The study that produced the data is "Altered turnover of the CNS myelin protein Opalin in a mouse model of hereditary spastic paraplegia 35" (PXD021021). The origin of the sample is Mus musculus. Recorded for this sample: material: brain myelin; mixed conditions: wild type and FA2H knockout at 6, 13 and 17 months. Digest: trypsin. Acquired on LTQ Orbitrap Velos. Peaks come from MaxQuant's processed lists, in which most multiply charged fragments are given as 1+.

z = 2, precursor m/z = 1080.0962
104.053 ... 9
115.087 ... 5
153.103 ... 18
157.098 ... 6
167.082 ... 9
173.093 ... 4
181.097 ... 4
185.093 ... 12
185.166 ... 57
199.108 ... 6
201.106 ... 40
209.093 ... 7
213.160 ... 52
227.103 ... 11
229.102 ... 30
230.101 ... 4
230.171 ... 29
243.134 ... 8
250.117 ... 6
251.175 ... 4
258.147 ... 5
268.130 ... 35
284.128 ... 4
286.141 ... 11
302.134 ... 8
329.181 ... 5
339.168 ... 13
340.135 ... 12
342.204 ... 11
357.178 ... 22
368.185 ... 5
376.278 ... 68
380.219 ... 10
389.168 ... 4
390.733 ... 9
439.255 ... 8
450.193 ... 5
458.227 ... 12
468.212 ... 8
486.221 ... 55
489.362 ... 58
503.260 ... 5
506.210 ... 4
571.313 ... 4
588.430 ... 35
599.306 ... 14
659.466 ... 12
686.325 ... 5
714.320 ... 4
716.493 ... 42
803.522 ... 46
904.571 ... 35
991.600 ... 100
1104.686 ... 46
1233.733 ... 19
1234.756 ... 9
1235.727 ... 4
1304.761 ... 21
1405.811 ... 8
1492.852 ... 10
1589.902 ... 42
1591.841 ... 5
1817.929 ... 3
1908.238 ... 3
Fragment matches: 376.278 is y1; 489.362 is y2; 588.430 is y3; 659.466 is y4; 716.493 is y5; 803.522 is y6; 904.571 is y7; 991.600 is y8; 1104.686 is y9; 1233.733 is y10; 1304.761 is y11; 1405.811 is y12; 1492.852 is y13; 1589.902 is y14; 213.160 is b2; 342.204 is b3; 439.255 is b4; 185.166 is a2; 157.098 is int PS-CO; 167.082 is int PS-H2O; 173.093 is int TA; 185.093 is int PS; 199.108 is int EP-CO; 201.106 is int PM-CO; 209.093 is int EP-H2O; 227.103 is int EP; 229.102 is int PM; 243.134 is int LE; 268.130 is int PST-H2O; 284.128 is int TAE-H2O; 286.141 is int PST; 302.134 is int TAE; 357.178 is int PSTA; 389.168 is int STAE; 486.221 is int PSTAE; 599.306 is int PSTAEI; 104.053 is M immonium; 230.171 is tag ion
Interpretation: VLEPMPSTAEISTSGAVLK[TMT6plex] (99%)
PTMs: a TMT 6/10/11-plex tag on K19; Precursor mass error: +0.9 ppm; Bonds covered: 17 of 18; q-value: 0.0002; Protein: Contactin-1 (Cntn1, P12960)